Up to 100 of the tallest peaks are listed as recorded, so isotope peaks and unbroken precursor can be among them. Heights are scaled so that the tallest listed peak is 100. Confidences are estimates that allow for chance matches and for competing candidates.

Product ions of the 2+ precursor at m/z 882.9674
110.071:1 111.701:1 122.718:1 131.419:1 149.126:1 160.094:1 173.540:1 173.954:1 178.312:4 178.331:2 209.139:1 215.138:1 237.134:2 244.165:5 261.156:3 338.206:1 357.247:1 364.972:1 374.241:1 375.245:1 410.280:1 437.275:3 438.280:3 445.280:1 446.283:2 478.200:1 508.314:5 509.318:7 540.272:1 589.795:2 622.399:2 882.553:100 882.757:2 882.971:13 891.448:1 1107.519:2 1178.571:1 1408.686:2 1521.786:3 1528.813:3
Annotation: 244.165 -> y2 +PK, 357.247 -> y3 +L, 1528.813 -> y14, 237.134 -> b2 +HV, 1178.571 -> b11, 589.795 -> b11^2, 1408.686 -> b13 +MV, 1521.786 -> b14 +L, 209.139 -> a2, 882.971 -> prec^2, 110.071 -> imm H
Best candidate: HVDDLATAQQVMVLPK
Confidence: high, 90%
Modified residues: none
Calculated mass: 1763.9240 Da
Matched intensity: 18%
Bonds covered: 4 of 15
Residues whose order the peaks leave open: H1-V2, D3-V11, M12-V13, P15-K16

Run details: The study covers Yarrowia lipolytica and Rhodotorula toruloides. Sample details: strain: IFO0880; material: cells; method: label-free data-dependent acquisition, Orbitrap Fusion Lumos. For digestion, trypsin was used. The peptide ions were fragmented by HCD.